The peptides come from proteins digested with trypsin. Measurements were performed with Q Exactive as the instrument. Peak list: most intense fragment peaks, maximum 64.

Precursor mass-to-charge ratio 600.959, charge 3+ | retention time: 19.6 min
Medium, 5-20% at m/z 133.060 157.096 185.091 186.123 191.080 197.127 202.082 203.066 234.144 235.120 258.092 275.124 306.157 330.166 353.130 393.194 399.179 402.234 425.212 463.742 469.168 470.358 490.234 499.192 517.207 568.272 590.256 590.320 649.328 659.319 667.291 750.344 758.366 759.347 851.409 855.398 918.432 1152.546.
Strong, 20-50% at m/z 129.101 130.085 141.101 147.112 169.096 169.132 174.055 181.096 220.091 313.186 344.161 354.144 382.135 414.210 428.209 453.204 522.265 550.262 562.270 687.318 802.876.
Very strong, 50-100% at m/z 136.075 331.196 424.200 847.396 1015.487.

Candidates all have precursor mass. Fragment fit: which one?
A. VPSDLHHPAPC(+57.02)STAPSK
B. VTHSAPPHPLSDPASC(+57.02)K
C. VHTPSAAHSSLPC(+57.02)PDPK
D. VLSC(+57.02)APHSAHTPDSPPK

VPSDLHHPAPC(+57.02)STAPSK, candidate A. Number of matched b and y ions: 15 for A, 5 for B, 3 for C and 3 for D.

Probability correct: 99%
Peaks accounted for: 129.101 y1-18; 130.085 y1-17; 141.101 internal-PA-28; 147.112 y1; 157.096 y3-18^2; 169.096 internal-PA; 169.132 a2; 185.091 internal-PS; 197.127 b2; 203.066 internal-SD; 234.144 y2; 235.120 internal-HP; 258.092 internal-PC(+57.02); 275.124 internal-HH; 306.157 internal-HPA; 313.186 y3-18; 331.196 y3; 402.234 y4; 424.200 y8^2; 517.207 internal-PC(+57.02)STA; 550.262 internal-PSDLH; 590.320 y6; 649.328 b6; 687.318 internal-PSDLHH; 750.344 y7; 802.876 y15^2; 847.396 y8; 851.409 y16^2; 918.432 y9; 1015.487 y10; 1152.546 y11